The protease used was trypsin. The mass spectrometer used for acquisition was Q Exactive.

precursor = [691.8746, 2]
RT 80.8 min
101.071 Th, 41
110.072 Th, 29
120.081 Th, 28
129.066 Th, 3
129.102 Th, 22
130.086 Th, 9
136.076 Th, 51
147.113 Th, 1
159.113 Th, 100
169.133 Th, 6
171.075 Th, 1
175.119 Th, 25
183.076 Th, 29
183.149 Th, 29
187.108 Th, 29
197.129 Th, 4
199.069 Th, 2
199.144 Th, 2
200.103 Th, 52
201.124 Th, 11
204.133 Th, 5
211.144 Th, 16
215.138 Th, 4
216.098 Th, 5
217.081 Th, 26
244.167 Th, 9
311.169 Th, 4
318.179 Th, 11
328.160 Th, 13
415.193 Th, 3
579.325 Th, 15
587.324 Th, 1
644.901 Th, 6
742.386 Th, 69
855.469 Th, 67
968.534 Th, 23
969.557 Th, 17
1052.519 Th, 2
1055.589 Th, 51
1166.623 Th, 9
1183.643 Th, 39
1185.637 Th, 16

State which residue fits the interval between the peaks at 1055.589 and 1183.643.
The match is glutamine (Q): gap 128.054, residue mass 128.059.

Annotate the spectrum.
742.39 y(6), 855.47 y(7), 200.10 b(2), 136.08 imm. Y, 1055.59 y(9), 101.07 imm. Q, 1183.64 y(10), 183.08 b(2)-NH3, 120.08 imm. F, 175.12 y(1), 579.33 y(5), 328.16 b(3), 201.12 int(SL), 318.18 int(FVA), 1166.62 y(10)-NH3, 216.10 int(QS), 415.19 b(4)

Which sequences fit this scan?
AQQSLIYSFVAR
Reliability: confident, 99%

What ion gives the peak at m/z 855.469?
m/z 855.469 represents y(7), namely the last 7 residues (IYSFVAR), charge 1+.

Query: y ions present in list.
y1, y5, y6, y7, y9 and y10.

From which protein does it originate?
Vesicle-associated membrane protein 721 (VAMP721, Q9ZTW3), residues 2 to 13 (not unique: other genes encoding it, 4).

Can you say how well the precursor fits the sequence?
By calculation the m/z is 691.8750, which means an error of -0.5 ppm.